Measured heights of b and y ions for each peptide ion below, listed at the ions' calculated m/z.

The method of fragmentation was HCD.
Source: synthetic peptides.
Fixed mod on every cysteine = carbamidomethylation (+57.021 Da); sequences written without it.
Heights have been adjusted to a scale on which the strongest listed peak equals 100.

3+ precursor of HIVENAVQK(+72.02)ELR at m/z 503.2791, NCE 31
* 175.119 <30> y1+
* 240.134 <2> b4++
* 251.150 <18> b2+
* 288.203 <18> y2+
* 297.156 <8> b5++
* 309.184 <2> y4++
* 332.674 <3> b6++
* 350.219 <9> b3+
* 373.214 <5> y5++
* 382.208 <2> b7++
* 417.246 <18> y3+
* 422.748 <3> y6++
* 479.261 <9> b4+
* 546.296 <1> b9++
* 593.304 <44> b5+
* 617.362 <43> y4+
* 629.344 <1> y10++
* 664.341 <88> b6+
* 745.420 <100> y5+
* 763.410 <10> b7+
* 844.489 <13> y6+
* 891.468 <3> b8+
* 915.526 <1> y7+
* 1158.611 <1> y9+

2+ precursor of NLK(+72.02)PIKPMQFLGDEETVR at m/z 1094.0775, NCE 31
* 175.119 <14> y1+
* 228.134 <15> b2+
* 274.187 <3> y2+
* 375.235 <5> y3+
* 428.250 <100> b3+
* 504.278 <6> y4+
* 525.303 <4> b4+
* 633.320 <29> y5+
* 638.387 <5> b5+
* 711.340 <4> y12++
* 748.347 <3> y6+
* 766.482 <1> b6+
* 775.388 <18> y13++
* 805.369 <9> y7+
* 831.930 <1> y14++
* 863.535 <1> b7+
* 880.456 <80> y15++
* 918.453 <7> y8+
* 957.487 <1> b16++
* 980.514 <43> y16++
* 994.575 <1> b8+
* 1007.022 <1> b17++
* 1037.056 <4> y17++
* 1065.521 <8> y9+
* 1122.634 <1> b9+
* 1193.580 <3> y10+
* 1269.702 <1> b10+
* 1324.620 <4> y11+
* 1382.786 <1> b11+
* 1421.673 <98> y12+
* 1439.808 <1> b12+
* 1549.768 <15> y13+
* 1554.835 <3> b13+
* 1662.852 <4> y14+
* 1683.877 <1> b14+
* 1759.905 <63> y15+
* 1812.920 <2> b15+
* 1913.968 <1> b16+
* 1960.021 <1> y16+

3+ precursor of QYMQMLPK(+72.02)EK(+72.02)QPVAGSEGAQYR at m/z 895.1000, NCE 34
* 175.119 <15> y1+
* 292.129 <8> b2+
* 338.182 <4> y2+
* 423.170 <10> b3+
* 537.278 <3> y4+
* 551.228 <6> b4+
* 567.781 <6> y11++
* 594.299 <13> y5+
* 682.269 <6> b5+
* 723.342 <4> y6+
* 795.353 <12> b6+
* 810.374 <7> y7+
* 867.396 <26> y8+
* 938.433 <41> y9+
* 944.974 <3> y16++
* 1037.501 <9> y10+
* 1134.554 <100> y11+
* 1262.612 <8> y12+
* 1462.729 <3> y13+
* 1591.771 <4> y14+

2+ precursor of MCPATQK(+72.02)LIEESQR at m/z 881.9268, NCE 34
* 175.119 <21> y1+
* 303.178 <6> y2+
* 390.210 <25> y3+
* 519.252 <29> y4+
* 648.295 <55> y5+
* 736.391 <33> y12++
* 761.379 <49> y6+
* 874.463 <75> y7+
* 1074.579 <59> y8+
* 1202.638 <42> y9+
* 1244.601 <4> b10+
* 1303.685 <55> y10+
* 1374.722 <18> y11+
* 1471.775 <100> y12+

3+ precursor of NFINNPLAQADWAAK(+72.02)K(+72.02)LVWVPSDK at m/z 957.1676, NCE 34
* 147.113 <6> y1+
* 175.090 <1> y3++
* 262.119 <8> b2+
* 262.140 <9> y2+
* 349.172 <11> y3+
* 375.203 <5> b3+
* 446.225 <100> y4+
* 489.246 <3> b4+
* 545.293 <17> y5+
* 603.289 <6> b5+
* 672.382 <1> y10++
* 731.372 <12> y6+
* 813.425 <2> b7+
* 830.441 <10> y7+
* 884.462 <3> b8+
* 943.525 <8> y8+
* 1012.521 <4> b9+
* 1083.558 <1> b10+
* 1143.641 <5> y9+
* 1198.585 <4> b11+
* 1343.757 <2> y10+
* 1414.794 <3> y11+
* 1455.702 <3> b13+
* 1485.831 <2> y12+
* 1526.739 <3> b14+
* 1726.855 <2> b15+

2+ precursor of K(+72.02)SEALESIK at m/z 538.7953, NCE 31
* 147.113 <100> y1+
* 260.197 <24> y2+
* 288.155 <22> b2+
* 347.229 <21> y3+
* 417.198 <16> b3+
* 465.743 <3> b8++
* 476.271 <15> y4+
* 488.235 <10> b4+
* 589.356 <12> y5+
* 601.319 <9> b5+
* 660.393 <22> y6+
* 730.362 <6> b6+
* 789.435 <23> y7+
* 876.467 <63> y8+
* 930.478 <4> b8+

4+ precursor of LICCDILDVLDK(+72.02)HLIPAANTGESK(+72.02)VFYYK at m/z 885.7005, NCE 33
* 147.113 <63> y1+
* 227.175 <41> b2+
* 310.176 <85> y2+
* 473.239 <68> y3+
* 503.766 <6> y7++
* 620.308 <100> y4+
* 719.376 <59> y5+
* 919.492 <27> y6+
* 1006.524 <79> y7+
* 1135.567 <34> y8+
* 1174.603 <8> b20++
* 1192.589 <70> y9+
* 1293.636 <19> y10+
* 1407.679 <8> y11+
* 1646.806 <10> y14+